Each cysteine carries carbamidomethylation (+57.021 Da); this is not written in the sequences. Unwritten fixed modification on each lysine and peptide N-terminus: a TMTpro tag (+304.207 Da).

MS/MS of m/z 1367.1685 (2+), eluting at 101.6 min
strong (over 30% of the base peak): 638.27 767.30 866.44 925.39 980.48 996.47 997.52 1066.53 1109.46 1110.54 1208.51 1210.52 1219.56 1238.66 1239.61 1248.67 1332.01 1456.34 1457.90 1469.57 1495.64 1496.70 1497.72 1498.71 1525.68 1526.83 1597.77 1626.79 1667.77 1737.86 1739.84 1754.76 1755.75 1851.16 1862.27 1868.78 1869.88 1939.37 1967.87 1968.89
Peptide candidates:
1) SFVEVNEEGTEAAAATAAIMMMR: good, 90%
Mods: only the fixed ones | Elemental formula: C109[13C]7H190N28[15N]2O39S3 | Precursor error: +2.9 ppm | Bond coverage: 8 of 22 | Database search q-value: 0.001 | Protein match: Serpin B6 (SERPINB6, P35237) | Location: 319-341 | Precursor neutral mass: 2732.322 Da | Stretches of unproven order: S1-V3, G9-E11, A14-R23
Fragment annotation: 638.27 -> b3, 767.30 -> b4, 866.44 -> b5, 980.48 -> b6, 1066.53 -> y10, 1109.46 -> b7, 1208.51 -> y12, 1238.66 -> b8, 1239.61 -> b8 M+1, 1495.64 -> y15, 1525.68 -> b11, 1526.83 -> b11 M+1, 1667.77 -> b13

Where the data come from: The sample was sourced from Homo sapiens. Sample conditions: material: retina (macular punch inferior to fovea); mixed in multiplex: post-mortem interval 12 h and 18 h, 7 donors; fraction: high pH fraction 25% acetonitrile. The protease used was trypsin. Note that the data were acquired on Orbitrap Eclipse with CID fragmentation. Low-resolution MS/MS; allow 0.5 m/z on fragment masses.